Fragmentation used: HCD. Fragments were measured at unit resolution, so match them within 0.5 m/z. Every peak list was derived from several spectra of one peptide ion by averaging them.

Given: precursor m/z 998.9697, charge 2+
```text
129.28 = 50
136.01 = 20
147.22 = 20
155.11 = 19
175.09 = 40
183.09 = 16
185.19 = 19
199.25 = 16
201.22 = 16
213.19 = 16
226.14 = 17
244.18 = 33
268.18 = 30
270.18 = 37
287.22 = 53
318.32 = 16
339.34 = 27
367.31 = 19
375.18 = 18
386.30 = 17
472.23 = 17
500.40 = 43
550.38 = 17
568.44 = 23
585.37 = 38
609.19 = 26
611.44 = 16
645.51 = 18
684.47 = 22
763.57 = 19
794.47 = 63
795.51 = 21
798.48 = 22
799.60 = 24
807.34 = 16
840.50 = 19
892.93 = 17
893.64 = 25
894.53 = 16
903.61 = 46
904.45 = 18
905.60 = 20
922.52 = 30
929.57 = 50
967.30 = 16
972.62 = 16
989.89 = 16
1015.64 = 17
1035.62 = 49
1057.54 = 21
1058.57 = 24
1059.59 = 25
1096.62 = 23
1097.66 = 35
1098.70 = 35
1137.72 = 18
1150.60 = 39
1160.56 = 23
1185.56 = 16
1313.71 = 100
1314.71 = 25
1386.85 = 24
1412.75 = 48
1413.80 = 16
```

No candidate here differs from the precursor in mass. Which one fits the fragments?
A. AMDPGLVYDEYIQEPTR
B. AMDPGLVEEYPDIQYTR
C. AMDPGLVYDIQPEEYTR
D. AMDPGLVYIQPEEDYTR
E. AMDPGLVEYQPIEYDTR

C, namely AMDPGLVYDIQPEEYTR. How many b and y ions does each candidate match? 11 for A, 11 for B, 14 for C, 12 for D and 11 for E.

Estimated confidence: confident, 99%
Ions assigned:
568.44: y4
794.47: y6
922.52: y7
1035.62: y8
1150.60: y9
1313.71: y10
1412.75: y11
763.57: y12²⁺
840.50: y14²⁺
318.32: b3
472.23: b5
585.37: b6
684.47: b7
550.38: y4-H2O
185.19: b2-H2O
1057.54: b10-H2O
1185.56: b11-H2O
175.09: a2 or y1
989.89: parent-H2O²⁺
795.51: y6 M+1
1314.71: y10 M+1
1413.80: y11 M+1